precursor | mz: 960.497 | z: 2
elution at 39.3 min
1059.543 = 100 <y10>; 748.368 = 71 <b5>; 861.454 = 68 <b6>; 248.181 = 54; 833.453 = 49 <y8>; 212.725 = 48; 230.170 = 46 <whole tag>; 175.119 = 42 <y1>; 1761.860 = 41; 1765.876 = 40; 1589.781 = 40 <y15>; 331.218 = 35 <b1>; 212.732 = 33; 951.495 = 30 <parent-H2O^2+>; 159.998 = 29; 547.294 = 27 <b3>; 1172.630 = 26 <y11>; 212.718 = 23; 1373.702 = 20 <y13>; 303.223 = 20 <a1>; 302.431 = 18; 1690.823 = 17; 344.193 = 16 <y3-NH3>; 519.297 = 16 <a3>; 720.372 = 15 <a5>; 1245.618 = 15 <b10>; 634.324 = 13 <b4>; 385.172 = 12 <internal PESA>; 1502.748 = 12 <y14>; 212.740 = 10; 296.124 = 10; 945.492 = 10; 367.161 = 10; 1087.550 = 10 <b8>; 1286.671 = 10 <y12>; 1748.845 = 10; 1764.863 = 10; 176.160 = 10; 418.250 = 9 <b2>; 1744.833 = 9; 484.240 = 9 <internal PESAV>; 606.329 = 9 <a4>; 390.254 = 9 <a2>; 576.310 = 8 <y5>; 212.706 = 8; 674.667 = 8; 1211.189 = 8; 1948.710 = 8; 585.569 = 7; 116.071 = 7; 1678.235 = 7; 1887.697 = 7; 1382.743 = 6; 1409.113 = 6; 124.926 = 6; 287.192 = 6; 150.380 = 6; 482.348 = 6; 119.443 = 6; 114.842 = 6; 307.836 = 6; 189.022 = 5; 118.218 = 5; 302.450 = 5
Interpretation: [TMT6plex]-TSESNLPESAVSQSVR
Probability: 99%
Runners-up: none found
Formula: C76[13C]4H135N22[15N]O31; Calculated monoisotopic mass: 1918.9799 Da; Explained intensity: 59%; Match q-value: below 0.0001

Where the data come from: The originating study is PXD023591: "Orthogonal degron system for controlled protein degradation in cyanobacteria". The sample under study is from Synechococcus elongatus PCC 7942 = FACHB-805. Sample conditions: strain: PCC 7942; method: TMT labelling, nanoLC-MS/MS Q Exactive HF-X, HCD DDA; mixed conditions: uninduced, 2 h induced, 4 h induced degron system (3 replicates each). The protease used was trypsin.